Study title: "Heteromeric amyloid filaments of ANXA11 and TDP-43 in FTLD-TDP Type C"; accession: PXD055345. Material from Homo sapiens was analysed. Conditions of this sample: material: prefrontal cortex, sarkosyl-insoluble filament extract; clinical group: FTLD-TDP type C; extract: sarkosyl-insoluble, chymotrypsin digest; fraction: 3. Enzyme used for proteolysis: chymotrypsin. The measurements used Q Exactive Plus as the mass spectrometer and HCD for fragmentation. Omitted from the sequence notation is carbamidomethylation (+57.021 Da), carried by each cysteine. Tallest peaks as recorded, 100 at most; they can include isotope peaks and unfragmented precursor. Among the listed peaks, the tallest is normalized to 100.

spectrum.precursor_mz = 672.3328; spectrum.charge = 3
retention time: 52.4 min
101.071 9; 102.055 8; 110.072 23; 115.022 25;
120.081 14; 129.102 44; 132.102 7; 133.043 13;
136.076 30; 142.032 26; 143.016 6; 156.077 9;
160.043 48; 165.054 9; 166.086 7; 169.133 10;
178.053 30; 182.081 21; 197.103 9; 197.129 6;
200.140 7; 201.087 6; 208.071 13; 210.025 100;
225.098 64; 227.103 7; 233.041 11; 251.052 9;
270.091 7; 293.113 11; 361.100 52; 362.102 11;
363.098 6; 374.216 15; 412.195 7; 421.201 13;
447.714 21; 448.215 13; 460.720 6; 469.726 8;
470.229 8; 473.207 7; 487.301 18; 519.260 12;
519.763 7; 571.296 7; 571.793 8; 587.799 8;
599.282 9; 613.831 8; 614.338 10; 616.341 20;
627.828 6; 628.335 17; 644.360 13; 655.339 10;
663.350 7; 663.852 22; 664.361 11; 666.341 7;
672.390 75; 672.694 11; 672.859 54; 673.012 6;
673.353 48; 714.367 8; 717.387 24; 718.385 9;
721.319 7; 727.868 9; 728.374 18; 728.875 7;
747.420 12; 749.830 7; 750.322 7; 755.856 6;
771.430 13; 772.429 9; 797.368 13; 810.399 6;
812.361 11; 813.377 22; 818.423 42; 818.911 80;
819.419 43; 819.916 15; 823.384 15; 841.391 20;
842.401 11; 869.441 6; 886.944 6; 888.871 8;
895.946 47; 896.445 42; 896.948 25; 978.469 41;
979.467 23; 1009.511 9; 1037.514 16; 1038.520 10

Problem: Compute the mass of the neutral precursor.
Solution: By the relation M = (m/z − 1.00728) × 3, M is 2013.977 Da.

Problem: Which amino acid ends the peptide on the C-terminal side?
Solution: A, alanine.

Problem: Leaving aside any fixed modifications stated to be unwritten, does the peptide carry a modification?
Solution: No modifications to list.

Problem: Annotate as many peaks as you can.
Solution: 374.216 is y4+; 487.301 is y5+ +L; 616.341 is y6+ +E; 717.387 is y7+ +T; 818.423 is y8+ +T; 978.469 is y9+ +C; 587.799 is y11++ +PV; 895.946 is y16++; 225.098 is b2+ +SH; 841.391 is b7+; 421.201 is b7++; 469.726 is b8++ +P; 1037.514 is b9+ +V; 519.260 is b9++; 599.282 is b10++ +C; 886.944 is y16-H2O++; 823.384 is b7-H2O+; 412.195 is b7-H2O++; 460.720 is b8-H2O++; 197.103 is a2+; 102.055 is immonium E; 110.072 is immonium H; 120.081 is immonium F; 133.043 is immonium C(cam); 470.229 is b8++ isotope; 519.763 is b9++ isotope; 718.385 is y7+ isotope; 819.419 is y8+ isotope; 842.401 is b7+ isotope; 896.445 is y16++ isotope; 896.948 is y16++ 2nd isotope; 979.467 is y9+ isotope; 1038.520 is b9+ isotope

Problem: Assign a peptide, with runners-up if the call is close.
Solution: SHPRDFTPVCTTELGRAA - 0.99

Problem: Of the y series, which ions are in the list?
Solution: y4, y5, y6, y7, y8, y9, y11 and y16.

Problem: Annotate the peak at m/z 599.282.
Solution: At m/z 599.282 the ion is b10++, which denotes the first 10 residues (SHPRDFTPVC), charge 2+.

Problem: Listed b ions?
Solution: b2, b7, b8, b9 and b10.

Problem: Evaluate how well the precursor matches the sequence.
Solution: theoretical_mz=672.3303; error=+3.7 ppm.